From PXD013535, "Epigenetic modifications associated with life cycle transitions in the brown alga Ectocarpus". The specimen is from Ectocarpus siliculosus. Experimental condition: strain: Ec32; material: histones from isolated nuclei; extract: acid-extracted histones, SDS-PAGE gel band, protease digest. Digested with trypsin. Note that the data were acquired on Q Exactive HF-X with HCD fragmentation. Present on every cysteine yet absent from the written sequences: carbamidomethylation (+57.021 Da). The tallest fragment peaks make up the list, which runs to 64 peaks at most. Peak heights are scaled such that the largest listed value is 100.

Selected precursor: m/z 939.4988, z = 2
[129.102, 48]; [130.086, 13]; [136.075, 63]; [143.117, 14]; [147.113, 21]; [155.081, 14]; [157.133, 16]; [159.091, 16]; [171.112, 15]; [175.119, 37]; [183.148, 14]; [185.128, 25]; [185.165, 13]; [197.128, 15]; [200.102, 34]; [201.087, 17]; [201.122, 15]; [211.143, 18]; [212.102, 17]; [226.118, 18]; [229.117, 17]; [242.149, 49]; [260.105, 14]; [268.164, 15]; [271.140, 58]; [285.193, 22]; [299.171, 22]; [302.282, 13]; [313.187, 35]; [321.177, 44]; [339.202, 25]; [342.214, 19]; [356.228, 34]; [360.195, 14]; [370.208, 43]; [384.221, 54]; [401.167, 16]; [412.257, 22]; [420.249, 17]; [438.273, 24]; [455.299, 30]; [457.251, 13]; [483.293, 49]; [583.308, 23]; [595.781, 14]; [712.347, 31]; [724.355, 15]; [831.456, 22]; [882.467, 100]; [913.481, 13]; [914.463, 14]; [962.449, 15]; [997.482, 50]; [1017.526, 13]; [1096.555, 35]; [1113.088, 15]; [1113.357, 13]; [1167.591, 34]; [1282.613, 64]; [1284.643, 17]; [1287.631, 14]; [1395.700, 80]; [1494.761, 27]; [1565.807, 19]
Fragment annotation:
  1395.700 y13
  1282.613 y12
  136.075 immonium Y
  271.140 internal AGAA
  384.221 b5
  997.482 y9
  483.293 b6
  242.149 b3
  129.102 y1-18
  321.177 y3
  313.187 b4
  1096.555 y10
  1167.591 y11
  356.228 a5
  200.102 internal AGA
  712.347 y6
  455.299 a6
  1494.761 y14
  185.128 b2
  583.308 y5
  285.193 a4
  299.171 internal GAAV
  147.113 y1
  1565.807 y15
  420.249 y4
  229.117 internal LD
  401.167 internal DAVD
  157.133 a2
  171.112 internal AV
  201.122 internal LD-28
  143.117 internal AV-28
  130.086 y1-17
Likeliest peptide: LAGAAVLDAVDGIEYVSSK
Match confidence: 99%
Lower-ranked matches: nothing close
PTMs: none
Precursor error: +2.6 ppm
Intensity explained: 63%
Protein's organism: Ectocarpus siliculosus
Precursor neutral mass: 1876.983 Da
Order taken from the database: L1-A2, D11-I13